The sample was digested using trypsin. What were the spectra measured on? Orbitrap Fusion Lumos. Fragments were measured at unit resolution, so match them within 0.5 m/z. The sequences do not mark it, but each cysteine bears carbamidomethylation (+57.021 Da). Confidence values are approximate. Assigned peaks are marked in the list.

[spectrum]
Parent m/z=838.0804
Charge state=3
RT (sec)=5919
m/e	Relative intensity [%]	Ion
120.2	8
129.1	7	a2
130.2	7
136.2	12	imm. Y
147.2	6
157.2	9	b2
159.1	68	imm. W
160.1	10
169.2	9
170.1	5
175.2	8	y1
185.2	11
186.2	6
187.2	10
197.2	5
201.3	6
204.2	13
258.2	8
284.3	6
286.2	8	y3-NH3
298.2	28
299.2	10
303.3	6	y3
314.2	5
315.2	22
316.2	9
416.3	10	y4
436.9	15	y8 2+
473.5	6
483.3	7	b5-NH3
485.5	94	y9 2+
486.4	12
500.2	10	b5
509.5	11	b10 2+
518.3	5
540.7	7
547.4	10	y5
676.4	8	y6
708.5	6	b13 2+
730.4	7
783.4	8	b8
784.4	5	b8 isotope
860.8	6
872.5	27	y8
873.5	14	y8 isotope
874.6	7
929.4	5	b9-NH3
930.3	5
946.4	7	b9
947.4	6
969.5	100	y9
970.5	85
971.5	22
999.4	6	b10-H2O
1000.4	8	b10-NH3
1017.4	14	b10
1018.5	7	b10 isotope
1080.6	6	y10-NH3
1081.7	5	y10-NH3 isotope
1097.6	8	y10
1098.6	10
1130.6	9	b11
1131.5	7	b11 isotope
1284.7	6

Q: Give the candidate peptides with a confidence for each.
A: VGDNNPADYALVWQPPVEMLAGR
Est. probability: 99%

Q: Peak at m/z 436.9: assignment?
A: m/z 436.9 is assigned as y8 2+, that is, the last 8 residues (PVEMLAGR), charge 2+.

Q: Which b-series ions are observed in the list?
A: b2, b5, b8, b9, b10, b11 and b13.

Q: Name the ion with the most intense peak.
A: The signal at m/z 969.5 corresponds to y9, namely the last 9 residues (PPVEMLAGR), charge 1+.

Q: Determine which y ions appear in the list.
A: y1, y3, y4, y5, y6, y8, y9 and y10.